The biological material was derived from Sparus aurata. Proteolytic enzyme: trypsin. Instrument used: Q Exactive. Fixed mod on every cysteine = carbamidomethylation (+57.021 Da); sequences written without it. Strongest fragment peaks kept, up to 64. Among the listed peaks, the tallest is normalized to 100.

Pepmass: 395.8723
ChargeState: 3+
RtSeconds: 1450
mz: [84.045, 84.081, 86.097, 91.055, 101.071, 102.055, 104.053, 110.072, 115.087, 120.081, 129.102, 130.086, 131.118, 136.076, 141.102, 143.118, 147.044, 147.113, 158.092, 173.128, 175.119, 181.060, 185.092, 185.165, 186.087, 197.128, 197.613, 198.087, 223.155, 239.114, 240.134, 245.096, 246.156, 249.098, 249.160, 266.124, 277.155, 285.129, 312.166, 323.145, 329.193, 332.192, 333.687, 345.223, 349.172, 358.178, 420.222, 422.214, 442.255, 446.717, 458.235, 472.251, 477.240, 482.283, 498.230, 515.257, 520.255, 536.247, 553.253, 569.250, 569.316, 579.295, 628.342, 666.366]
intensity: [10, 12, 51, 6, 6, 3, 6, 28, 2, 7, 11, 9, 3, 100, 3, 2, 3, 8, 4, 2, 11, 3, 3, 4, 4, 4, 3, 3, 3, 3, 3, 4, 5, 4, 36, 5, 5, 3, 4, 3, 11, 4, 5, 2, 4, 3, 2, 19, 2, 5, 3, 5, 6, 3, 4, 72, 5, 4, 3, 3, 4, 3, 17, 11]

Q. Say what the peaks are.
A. {"y1": 175.119, "y2": 246.156, "y3": 345.223, "y4": 482.283, "y5": 569.316, "y6": 666.366, "y6^2": 333.687, "b2": 277.155, "y1-NH3": 158.092, "y8-NH3^2": 446.717, "a2": 249.160, "internal-PS": 185.092, "Imm-Q-NH3": 84.045, "Imm-L/I": 86.097, "Imm-Q": 101.071, "Imm-H": 110.072, "Imm-Y": 136.076}

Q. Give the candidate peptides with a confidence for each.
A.
1) YLQDPSHVAR, probability 99%

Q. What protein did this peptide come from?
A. Sphingosine-1-phosphate phosphatase 1 (SGPP1, A0A671USX3), residues 15 to 24.